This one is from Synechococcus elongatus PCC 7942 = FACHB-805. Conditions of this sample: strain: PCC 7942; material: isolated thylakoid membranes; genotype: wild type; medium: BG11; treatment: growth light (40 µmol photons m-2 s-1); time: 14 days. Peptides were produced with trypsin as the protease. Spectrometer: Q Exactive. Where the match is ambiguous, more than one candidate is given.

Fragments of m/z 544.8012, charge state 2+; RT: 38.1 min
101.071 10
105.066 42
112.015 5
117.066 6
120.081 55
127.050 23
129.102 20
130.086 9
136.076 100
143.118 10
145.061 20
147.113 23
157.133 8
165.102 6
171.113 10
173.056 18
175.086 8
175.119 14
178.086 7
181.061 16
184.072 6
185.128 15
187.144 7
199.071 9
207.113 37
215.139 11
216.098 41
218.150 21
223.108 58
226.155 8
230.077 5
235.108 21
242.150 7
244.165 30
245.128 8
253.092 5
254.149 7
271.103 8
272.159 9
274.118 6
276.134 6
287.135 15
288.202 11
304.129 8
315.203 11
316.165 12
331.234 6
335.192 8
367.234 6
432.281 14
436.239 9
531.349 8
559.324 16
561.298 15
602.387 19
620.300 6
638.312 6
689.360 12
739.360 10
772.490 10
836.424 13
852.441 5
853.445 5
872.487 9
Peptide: GDGSGLAVTIAK
P(correct): 99%
Modifications: none
Chemical formula: C46H81N13O17
Share of listed intensity explained: 18%
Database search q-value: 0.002
Protein's organism: Synechococcus elongatus
Precursor neutral mass: 1087.588 Da
Specificity: one end was not made by the enzyme
Residues whose order the peaks leave open: G1-D2, G5-L6
Matched peaks: 129.102: y1-H2O, 130.086: y1-NH3, 145.061: a2, 147.113: y1, 173.056: b2, 218.150: y2, 230.077: b3, 331.234: y3, 432.281: y4, 531.349: y5, 602.387: y6, 772.490: y8, 853.445: b10-H2O